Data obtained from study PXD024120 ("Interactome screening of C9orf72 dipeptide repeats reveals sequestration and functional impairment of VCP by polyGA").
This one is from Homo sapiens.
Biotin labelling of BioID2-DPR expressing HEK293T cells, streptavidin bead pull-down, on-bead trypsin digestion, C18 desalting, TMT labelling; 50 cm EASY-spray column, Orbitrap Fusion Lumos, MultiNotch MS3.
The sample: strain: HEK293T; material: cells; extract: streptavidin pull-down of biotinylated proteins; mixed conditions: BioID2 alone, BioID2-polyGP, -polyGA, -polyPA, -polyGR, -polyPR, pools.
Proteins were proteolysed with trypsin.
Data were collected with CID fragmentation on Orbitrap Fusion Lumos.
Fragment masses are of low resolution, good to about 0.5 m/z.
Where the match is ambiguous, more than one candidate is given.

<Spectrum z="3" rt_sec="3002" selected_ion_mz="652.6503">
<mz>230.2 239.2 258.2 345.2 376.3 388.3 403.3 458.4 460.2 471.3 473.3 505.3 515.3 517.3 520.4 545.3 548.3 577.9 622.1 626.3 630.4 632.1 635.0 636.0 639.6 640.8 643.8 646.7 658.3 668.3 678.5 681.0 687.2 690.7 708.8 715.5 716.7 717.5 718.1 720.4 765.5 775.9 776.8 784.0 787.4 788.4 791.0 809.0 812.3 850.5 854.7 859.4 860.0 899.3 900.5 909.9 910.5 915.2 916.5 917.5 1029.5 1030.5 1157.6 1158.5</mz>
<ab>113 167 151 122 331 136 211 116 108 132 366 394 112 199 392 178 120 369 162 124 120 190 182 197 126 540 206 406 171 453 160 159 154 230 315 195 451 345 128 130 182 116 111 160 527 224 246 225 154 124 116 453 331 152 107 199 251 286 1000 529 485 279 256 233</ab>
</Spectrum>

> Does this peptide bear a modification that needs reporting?
Yes, it carries a TMT 6/10/11-plex tag on K14.

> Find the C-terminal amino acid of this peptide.
K, lysine.

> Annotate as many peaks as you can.
y1 +K(+229.16)	376.3
y2 +E	505.3
y3 +Y	668.3
y4^2+ +H	403.3
y6^2+ +FS	520.4
y7^2+ +D	577.9
y9^2+ +FD	708.8
y9^3+	473.3
y10^2+ +I	765.5
y11^2+ +S	809.0
y12^2+ +T	859.4
y13^2+ +T	909.9
b2 +HT	239.2
b6	687.2
b13^2+	791.0
precursor-H2O^3+	646.7

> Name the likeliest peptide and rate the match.
HTTSIFDDFSHYEK(+229.16) (0.99)

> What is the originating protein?
YTH domain-containing family protein 2 (YTHDF2, Q9Y5A9), residues 549 to 562.

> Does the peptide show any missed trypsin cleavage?
It has none.

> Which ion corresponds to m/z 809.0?
The peak at m/z 809.0 comes from y11^2+, that is, the last 11 residues (SIFDDFSHYEK), charge 2+.